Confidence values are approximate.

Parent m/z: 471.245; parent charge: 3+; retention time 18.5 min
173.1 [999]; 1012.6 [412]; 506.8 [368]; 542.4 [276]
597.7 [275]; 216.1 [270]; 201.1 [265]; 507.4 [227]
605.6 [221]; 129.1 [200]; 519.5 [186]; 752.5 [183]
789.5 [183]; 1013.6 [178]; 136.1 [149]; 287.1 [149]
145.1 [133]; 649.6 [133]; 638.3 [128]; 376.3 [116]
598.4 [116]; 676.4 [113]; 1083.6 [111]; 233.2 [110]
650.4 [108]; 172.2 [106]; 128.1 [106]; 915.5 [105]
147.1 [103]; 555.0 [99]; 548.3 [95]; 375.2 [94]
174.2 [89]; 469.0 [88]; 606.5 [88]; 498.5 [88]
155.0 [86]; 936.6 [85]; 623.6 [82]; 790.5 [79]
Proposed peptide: LSQAPYNFDKTK (99%)
PTMs: none | Theoretical neutral mass: 1410.7143 Da | Cleavages seen: 8 of 11 | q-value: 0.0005 | Protein: Extracellular solute-binding protein family 1 (Ccel_2112, B8I424) | Position in protein: 137-148 | Taxon: Ruminiclostridium cellulolyticum | Peptide ends: one end was not made by the enzyme | Order not shown by the fragments: L1-S2, F8-D9, K10-T11
Fragment matches: 147.1 [y1], 376.3 [y3], 638.3 [y5], 752.5 [y6], 915.5 [y7], 1012.6 [y8], 506.8 [y8 2+], 1083.6 [y9], 542.4 [y9 2+], 201.1 [b2], 129.1 [y1-H2O], 173.1 [a2], 136.1 [imm Y], 1013.6 [y8 isotope]

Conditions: Sample conditions: organism: Ruminiclostridium cellulolyticum + Desulfovibrio vulgaris + Methanospirillum hungatei + Methanosaeta concilii; strain: H10 + Hildenborough + JF-1 + GP6; material: cells (quad-culture cell pellet); medium: modified VM medium with 10 g/L cellulose. Enzymatic digestion was performed using trypsin. The fragmentation method was HCD, and the measurements were made on LTQ Orbitrap Elite. Low-resolution MS/MS; allow 0.5 m/z on fragment masses.